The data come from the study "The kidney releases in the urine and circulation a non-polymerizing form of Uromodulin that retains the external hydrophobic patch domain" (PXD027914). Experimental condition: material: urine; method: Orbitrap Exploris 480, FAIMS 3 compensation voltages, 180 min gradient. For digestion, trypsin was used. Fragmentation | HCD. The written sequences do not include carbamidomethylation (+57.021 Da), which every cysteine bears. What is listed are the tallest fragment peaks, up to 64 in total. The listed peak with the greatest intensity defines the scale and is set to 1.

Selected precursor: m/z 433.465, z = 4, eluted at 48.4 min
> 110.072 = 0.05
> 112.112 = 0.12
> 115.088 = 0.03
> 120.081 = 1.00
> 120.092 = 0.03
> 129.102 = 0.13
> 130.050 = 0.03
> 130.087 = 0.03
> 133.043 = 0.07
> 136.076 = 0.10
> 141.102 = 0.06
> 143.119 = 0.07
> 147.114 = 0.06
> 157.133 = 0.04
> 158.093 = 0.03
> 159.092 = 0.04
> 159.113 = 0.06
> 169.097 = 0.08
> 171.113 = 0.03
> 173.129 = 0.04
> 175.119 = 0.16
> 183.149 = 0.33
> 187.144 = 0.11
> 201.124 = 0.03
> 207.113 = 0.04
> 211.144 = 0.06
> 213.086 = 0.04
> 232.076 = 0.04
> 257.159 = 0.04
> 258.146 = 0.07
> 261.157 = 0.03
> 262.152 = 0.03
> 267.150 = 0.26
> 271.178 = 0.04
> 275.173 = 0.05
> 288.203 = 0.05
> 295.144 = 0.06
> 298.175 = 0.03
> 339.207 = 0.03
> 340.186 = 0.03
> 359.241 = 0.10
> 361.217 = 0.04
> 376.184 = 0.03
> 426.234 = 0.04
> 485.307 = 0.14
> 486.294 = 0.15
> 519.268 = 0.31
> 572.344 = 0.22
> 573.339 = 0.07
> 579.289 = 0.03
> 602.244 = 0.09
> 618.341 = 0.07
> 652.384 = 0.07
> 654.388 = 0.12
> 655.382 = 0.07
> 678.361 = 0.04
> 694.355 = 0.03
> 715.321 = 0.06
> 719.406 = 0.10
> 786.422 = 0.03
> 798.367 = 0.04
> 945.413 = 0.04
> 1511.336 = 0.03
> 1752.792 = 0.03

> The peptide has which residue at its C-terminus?
Arginine [R].

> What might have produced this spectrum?
AGDKDDITEPAVCALR
Estimated probability: 99%
Alternatives: none found

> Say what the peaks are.
133.043 immonium C(cam), 158.093 y1-NH3, 175.119 y1, 271.178 y2-NH3, 288.203 y2, 359.241 y3, 519.268 y4, 602.244 b6, 618.341 y5, 715.321 b7, 786.422 y7, 798.367 b8-H2O, 945.413 b9

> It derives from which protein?
Junction plakoglobin (JUP, P14923), residues 445 to 460.

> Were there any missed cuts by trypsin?
1, namely after K4.